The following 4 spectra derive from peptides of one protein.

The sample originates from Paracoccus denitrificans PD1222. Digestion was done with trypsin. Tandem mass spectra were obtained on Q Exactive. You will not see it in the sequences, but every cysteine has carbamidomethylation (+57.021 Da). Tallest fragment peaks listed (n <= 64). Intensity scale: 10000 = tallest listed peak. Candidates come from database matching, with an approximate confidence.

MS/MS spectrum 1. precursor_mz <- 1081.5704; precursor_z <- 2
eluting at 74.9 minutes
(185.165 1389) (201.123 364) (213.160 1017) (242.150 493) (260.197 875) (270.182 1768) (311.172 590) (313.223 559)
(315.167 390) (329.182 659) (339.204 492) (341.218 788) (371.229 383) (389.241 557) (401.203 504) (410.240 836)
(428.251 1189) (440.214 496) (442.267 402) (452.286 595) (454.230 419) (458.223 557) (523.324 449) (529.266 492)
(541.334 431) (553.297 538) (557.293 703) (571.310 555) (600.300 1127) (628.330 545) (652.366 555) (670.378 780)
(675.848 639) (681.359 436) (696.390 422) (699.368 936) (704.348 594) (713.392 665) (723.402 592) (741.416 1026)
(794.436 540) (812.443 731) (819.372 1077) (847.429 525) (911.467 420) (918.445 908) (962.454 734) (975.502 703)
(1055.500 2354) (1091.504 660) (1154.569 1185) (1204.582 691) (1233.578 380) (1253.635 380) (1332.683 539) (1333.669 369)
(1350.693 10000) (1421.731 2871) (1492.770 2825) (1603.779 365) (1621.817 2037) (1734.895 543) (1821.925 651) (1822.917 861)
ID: VIGASLEAAPVVHVDEADELK
Confidence: near certain, 99%
Next best: -
Ions assigned: [(1350.69, "y(12)"), (1421.73, "y(13)"), (1492.77, "y(14)"), (1055.50, "y(9)"), (1621.82, "y(15)"), (270.18, "b(3)"), (185.17, "a(2)"), (428.25, "b(5)"), (1154.57, "y(10)"), (819.37, "y(7)"), (741.42, "b(8)"), (213.16, "b(2)"), (918.45, "y(8)"), (260.20, "y(2)"), (1822.92, "y(17)+i"), (410.24, "b(5)-H2O"), (341.22, "b(4)"), (670.38, "b(7)"), (557.29, "y(5)-H2O"), (975.50, "y(19)(2+)"), (329.18, "IGAS internal"), (1821.93, "y(17)"), (675.85, "y(12)(2+)"), (704.35, "y(6)"), (723.40, "b(8)-H2O"), (313.22, "a(4)"), (389.24, "y(3)"), (652.37, "b(7)-H2O"), (1734.90, "y(16)"), (1332.68, "y(12)-H2O"), (401.20, "ASLE internal"), (242.15, "IGA internal"), (339.20, "AAPV internal"), (523.32, "b(6)-H2O"), (541.33, "b(6)"), (911.47, "y(17)(2+)"), (371.23, "y(3)-H2O"), (1253.64, "y(11)"), (1333.67, "y(12)-NH3"), (201.12, "SL internal")]

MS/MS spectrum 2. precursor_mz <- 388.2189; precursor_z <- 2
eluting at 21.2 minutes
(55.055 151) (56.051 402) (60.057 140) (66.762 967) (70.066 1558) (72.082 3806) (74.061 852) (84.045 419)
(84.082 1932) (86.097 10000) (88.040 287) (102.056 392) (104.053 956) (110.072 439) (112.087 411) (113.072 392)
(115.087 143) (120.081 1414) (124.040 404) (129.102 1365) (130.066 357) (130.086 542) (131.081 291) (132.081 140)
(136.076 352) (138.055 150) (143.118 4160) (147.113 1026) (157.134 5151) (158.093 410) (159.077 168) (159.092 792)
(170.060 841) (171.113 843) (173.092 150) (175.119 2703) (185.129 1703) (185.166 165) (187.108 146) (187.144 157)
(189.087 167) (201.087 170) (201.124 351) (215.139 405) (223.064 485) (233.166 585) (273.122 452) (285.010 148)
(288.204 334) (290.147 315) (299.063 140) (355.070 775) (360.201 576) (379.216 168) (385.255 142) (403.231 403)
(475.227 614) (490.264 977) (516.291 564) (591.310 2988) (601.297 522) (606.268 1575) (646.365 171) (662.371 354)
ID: ALTSIDR
Confidence: near certain, 98%
Next best: -
Ions assigned: [(86.10, "imm L/I"), (157.13, "a(2)"), (591.31, "y(5)"), (175.12, "y(1)"), (185.13, "b(2)"), (490.26, "y(4)"), (74.06, "imm T"), (273.12, "y(2)-NH3"), (112.09, "imm R-NH3"), (158.09, "y(1)-NH3"), (215.14, "LT internal"), (403.23, "y(3)"), (201.12, "SI internal"), (290.15, "y(2)"), (88.04, "imm D"), (379.22, "precursor-H2O(2+)"), (189.09, "TS internal"), (187.14, "LT-CO internal")]

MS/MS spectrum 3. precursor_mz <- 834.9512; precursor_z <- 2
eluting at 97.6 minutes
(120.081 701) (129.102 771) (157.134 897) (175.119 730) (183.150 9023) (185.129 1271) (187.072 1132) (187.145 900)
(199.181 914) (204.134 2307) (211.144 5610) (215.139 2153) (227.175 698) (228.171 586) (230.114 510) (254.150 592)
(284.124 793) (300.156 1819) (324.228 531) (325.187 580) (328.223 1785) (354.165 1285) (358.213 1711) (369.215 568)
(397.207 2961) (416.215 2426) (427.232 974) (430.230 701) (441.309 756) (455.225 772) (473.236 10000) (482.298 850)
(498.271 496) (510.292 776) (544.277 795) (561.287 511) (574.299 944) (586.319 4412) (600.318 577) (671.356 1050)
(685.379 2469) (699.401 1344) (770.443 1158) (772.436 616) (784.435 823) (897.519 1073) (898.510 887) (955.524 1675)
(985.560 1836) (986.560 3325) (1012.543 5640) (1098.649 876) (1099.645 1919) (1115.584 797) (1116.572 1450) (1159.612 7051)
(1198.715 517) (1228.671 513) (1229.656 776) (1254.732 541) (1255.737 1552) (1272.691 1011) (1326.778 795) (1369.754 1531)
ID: ADLPIFGGQAIIGPDGK
Confidence: near certain, 99%
Next best: -
Ions assigned: [(473.24, "y(5)"), (183.15, "LP-CO internal"), (1159.61, "y(12)"), (1012.54, "y(11)"), (211.14, "LP internal"), (586.32, "y(6)"), (397.21, "b(4)"), (685.38, "y(14)(2+)"), (416.22, "y(4)"), (204.13, "y(2)"), (300.16, "b(3)"), (358.21, "PIF internal"), (955.52, "y(10)"), (1369.75, "y(14)"), (699.40, "y(7)"), (770.44, "y(8)"), (187.07, "b(2)"), (1272.69, "y(13)"), (199.18, "II-CO internal"), (482.30, "a(5)"), (510.29, "b(5)"), (455.23, "y(5)-H2O"), (129.10, "y(1)-H2O"), (120.08, "imm F"), (227.18, "II internal"), (600.32, "PIFGGQ internal"), (369.22, "a(4)"), (324.23, "LPI internal")]
Another precursor seems to contribute: ALGTAGVLPTLITDTPK, 2+, precursor 834.48. Ions: b(2) 185.13, y(5) 561.29, y(9) 985.56, y(10) 1098.65, y(12) 1254.73

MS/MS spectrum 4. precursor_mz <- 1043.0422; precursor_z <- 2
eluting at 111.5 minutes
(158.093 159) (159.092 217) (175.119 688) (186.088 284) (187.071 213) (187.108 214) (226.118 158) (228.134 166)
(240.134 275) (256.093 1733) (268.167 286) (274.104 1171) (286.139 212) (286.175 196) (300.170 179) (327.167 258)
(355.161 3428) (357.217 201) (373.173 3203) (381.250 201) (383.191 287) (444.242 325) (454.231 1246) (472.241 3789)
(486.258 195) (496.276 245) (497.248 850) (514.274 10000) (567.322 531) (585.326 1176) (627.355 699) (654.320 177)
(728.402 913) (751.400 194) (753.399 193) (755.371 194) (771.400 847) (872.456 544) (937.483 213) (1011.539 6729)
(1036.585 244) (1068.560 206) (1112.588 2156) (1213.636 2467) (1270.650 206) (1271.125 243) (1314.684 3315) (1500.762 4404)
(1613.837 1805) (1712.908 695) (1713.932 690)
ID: DASVVIWTTTPWTIPQNR
Confidence: near certain, 99%
Next best: -
Ions assigned: [(514.27, "y(4)"), (1011.54, "y(8)"), (1500.76, "y(12)"), (472.24, "b(5)"), (355.16, "b(4)-H2O"), (1314.68, "y(11)"), (373.17, "b(4)"), (1213.64, "y(10)"), (1112.59, "y(9)"), (1613.84, "y(13)"), (256.09, "b(3)-H2O"), (454.23, "b(5)-H2O"), (585.33, "b(6)"), (274.10, "b(3)"), (728.40, "y(6)"), (497.25, "y(4)-NH3"), (771.40, "b(7)"), (627.36, "y(5)"), (1712.91, "y(14)"), (175.12, "y(1)"), (872.46, "b(8)"), (268.17, "SVV-H2O internal"), (159.09, "imm W"), (187.11, "SV internal"), (187.07, "b(2)"), (286.18, "SVV internal"), (753.40, "b(7)-H2O"), (300.17, "IW internal"), (158.09, "y(1)-NH3"), (226.12, "PQ internal")]

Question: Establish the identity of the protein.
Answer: Isoleucine--tRNA ligase (ileS, A1B835).

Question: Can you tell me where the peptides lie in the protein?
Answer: DASVVIWTTTPWTIPQNR (252-269), ADLPIFGGQAIIGPDGK (402-418), ALTSIDR (487-493), VIGASLEAAPVVHVDEADELK (890-910).

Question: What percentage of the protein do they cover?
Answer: They account for 63 of the protein's 987 residues (6%).